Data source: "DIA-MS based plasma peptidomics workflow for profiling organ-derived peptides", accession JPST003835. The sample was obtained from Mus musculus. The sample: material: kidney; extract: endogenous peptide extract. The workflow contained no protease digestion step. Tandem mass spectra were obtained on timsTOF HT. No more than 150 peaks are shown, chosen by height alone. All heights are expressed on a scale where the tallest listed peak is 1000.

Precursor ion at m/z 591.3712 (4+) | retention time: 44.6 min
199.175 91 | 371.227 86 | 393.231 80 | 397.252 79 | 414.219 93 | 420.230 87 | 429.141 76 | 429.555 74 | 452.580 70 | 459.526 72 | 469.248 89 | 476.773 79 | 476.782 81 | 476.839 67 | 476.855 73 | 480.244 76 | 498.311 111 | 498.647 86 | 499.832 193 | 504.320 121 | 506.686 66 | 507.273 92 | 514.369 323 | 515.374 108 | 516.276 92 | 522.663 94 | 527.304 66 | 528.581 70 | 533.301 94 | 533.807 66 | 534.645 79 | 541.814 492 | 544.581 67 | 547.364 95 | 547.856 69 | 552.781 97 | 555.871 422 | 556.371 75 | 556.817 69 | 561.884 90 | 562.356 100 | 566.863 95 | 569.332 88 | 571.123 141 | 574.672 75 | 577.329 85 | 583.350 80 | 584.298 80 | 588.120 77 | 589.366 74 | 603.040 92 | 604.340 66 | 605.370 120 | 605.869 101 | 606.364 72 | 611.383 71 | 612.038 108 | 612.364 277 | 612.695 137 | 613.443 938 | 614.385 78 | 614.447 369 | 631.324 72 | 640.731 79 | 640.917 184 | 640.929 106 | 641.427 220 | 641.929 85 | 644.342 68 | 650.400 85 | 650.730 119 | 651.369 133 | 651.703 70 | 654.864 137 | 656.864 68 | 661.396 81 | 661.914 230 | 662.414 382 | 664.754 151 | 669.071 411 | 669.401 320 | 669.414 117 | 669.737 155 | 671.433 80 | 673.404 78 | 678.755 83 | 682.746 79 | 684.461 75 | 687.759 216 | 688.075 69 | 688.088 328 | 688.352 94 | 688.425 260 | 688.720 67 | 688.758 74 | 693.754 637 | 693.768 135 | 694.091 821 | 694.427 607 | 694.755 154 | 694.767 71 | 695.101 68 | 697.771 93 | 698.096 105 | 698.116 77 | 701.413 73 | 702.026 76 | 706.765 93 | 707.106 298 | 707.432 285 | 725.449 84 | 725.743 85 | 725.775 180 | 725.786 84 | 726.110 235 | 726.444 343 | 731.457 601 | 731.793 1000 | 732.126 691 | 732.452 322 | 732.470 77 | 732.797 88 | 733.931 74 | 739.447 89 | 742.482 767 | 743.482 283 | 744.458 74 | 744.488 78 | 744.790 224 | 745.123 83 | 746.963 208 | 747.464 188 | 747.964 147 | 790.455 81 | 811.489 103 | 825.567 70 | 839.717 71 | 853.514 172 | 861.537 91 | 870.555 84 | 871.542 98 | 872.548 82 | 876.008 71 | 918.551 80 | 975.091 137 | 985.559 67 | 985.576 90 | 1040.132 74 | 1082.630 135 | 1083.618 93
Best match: GLLSILRKLKSAPDQEVRILL (confidence 0.99)
Modified residues: none; Chemical formula: C107H192N30O29; Calculated mass: 2361.4472 Da; Error: +3.6 ppm; Intensity explained: 47%; Backbone bonds with an ion: 15 of 20; Protein: ADP-ribosylation factor-like protein 3 (Arl3, Q9WUL7); Protein's organism: Mus musculus
Matched peaks:
| m/z | ion |
|---|---|
| 371.227 | b4 |
| 498.311 | b14 3+ |
| 498.647 | b14 3+ 13C |
| 514.369 | y4 |
| 515.374 | y4 13C |
| 533.301 | y9-NH3 2+ |
| 533.807 | y9-NH3 2+ 13C |
| 541.814 | y9 2+ |
| 561.884 | b10 2+ |
| 577.329 | y10 2+ |
| 589.366 | y15 3+ |
| 613.443 | y5 |
| 614.447 | y5 13C |
| 640.929 | b12 2+ |
| 664.754 | y17 3+ |
| 669.071 | b18 3+ |
| 669.401 | b18 3+ 13C |
| 669.737 | b18 3+ 13C2 |
| 693.754 | y18 3+ |
| 694.091 | y18 3+ 13C |
| 694.427 | y18 3+ 13C2 |
| 694.755 | y18 3+ 13C3 |
| 694.767 | y18 3+ 13C3 |
| 706.765 | b19 3+ |
| 725.449 | y6-NH3 |
| 731.457 | y19 3+ |
| 731.793 | y19 3+ 13C |
| 732.126 | y19 3+ 13C2 |
| 742.482 | y6 |
| 743.482 | y6 13C |
| 744.458 | b20 3+ |
| 744.488 | y6 13C2 |
| 746.963 | b14 2+ |
| 747.464 | b14 2+ 13C |
| 747.964 | b14 2+ 13C2 |
| 853.514 | y7-NH3 |
| 870.555 | y7 |
| 985.576 | y8 |
| 1040.132 | y18 2+ |
| 1082.630 | y9 |